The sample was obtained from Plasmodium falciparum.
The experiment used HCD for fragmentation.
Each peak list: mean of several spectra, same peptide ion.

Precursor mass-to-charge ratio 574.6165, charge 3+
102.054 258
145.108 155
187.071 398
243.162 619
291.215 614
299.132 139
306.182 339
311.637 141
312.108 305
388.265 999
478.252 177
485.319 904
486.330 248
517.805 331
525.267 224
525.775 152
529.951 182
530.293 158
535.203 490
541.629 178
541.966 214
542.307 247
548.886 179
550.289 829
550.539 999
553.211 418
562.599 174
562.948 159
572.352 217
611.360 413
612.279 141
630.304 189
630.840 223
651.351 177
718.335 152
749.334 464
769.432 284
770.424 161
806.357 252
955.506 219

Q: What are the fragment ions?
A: 291.215: y1, 388.265: y2, 485.319: y3, 243.162: y3 2+, 572.352: y4, 312.108: b1, 553.211: b4, 749.334: b6, 806.357: b7, 611.360: y5-H2O, 306.182: y5-H2O 2+, 769.432: y7-H2O, 770.424: y7-NH3, 955.506: y9-H2O, 478.252: y9-H2O 2+, 535.203: b4-H2O, 651.351: b6-H3PO4, 187.071: internal GE, 102.054: immonium E, 145.108: whole tag, 486.330: y3 isotope

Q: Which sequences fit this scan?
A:
* (itraq4)-S(ph)PGSPVGEGTGSPPK(itraq4) (prob. 90%)
* (itraq4)-SPGS(ph)PVGEGTGSPPK(itraq4) (prob. 10%)
Too few site-determining ions to place the modification firmly.

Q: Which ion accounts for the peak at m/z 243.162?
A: m/z 243.162 is assigned as y3 2+, that is, the last 3 residues (PPK), charge 2+.

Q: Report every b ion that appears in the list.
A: b1, b4, b6 and b7.